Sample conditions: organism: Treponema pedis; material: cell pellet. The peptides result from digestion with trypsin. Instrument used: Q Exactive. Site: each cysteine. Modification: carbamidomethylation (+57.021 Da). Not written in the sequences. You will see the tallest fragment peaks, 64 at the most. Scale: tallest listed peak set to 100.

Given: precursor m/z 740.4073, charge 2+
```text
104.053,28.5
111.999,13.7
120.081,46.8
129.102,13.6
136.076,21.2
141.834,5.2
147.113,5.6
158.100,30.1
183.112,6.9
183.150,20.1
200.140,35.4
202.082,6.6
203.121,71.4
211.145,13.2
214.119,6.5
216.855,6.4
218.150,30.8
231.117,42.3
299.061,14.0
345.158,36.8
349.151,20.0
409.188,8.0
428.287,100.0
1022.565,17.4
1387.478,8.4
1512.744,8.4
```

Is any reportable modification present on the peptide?
None.

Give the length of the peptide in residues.
Residues: 13.

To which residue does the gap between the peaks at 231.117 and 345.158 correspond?
It works out to 114.041, which fits asparagine (N) (residue mass 114.043).

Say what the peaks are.
| m/z | ion |
|---|---|
| 104.053 | M immonium |
| 120.081 | F immonium |
| 129.102 | y1-H2O+ |
| 147.113 | y1+ |
| 183.150 | internal PL-CO |
| 200.140 | y2-H2O+ |
| 202.082 | internal SN |
| 203.121 | a2+ |
| 211.145 | internal PL |
| 214.119 | internal VN |
| 218.150 | y2+ |
| 231.117 | b2+ |
| 345.158 | b3+ |
| 349.151 | internal SNF |
| 409.188 | internal NFF |
| 428.287 | y4+ |
| 1022.565 | y9+ |

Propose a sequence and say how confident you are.
MVNISNFFVPLAK (prob. 99%)

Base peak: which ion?
m/z 428.287 is assigned as y4+, that is, the last 4 residues (PLAK), charge 1+.